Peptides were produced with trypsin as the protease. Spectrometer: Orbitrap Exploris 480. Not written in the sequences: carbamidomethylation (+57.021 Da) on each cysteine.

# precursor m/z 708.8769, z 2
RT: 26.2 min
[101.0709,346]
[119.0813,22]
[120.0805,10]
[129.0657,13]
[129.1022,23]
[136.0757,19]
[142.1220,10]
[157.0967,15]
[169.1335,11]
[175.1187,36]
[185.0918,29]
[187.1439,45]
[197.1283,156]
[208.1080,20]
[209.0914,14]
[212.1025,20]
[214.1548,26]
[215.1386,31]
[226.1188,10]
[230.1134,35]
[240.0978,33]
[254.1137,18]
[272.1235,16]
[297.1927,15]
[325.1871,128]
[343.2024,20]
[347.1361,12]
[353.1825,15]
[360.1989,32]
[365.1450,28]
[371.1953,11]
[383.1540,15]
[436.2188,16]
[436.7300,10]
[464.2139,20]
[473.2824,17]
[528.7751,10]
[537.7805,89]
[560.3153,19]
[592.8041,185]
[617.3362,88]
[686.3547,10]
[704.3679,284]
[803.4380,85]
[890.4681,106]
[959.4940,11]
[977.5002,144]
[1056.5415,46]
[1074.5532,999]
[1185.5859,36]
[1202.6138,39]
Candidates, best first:
  LTQPSSVSGSLGQR, probability 0.99
Elemental formula: C58H101N19O22 | Calculated monoisotopic mass: 1415.7369 Da | Intensity explained: 90% | Backbone bonds with an ion: 11 of 13 | Specificity: one end was not made by the enzyme | Order not shown by the fragments: L1-T2, G12-Q13
Annotated peaks: Q immonium = 101.0709, int. PS-CO = 157.0967, y1 = 175.1187, int. PS = 185.0918, a2 = 187.1439, b2-H2O = 197.1283, int. TQ-H2O = 212.1025, b2 = 215.1386, int. QP = 226.1188, int. TQ = 230.1134, int. PSS-H2O = 254.1137, int. PSS = 272.1235, b3-H2O = 325.1871, y3 = 360.1989, int. PSSV = 371.1953, y9-H2O++ = 436.7300, y4 = 473.2824, y11-H2O++ = 528.7751, y11++ = 537.7805, y5 = 560.3153, y12-H2O++ = 592.8041, y6 = 617.3362, y7-H2O = 686.3547, y7 = 704.3679, y8 = 803.4380, y9 = 890.4681, y10-H2O = 959.4940, y10 = 977.5002, y11-H2O = 1056.5415, y11 = 1074.5532, y12-NH3 = 1185.5859, y12 = 1202.6138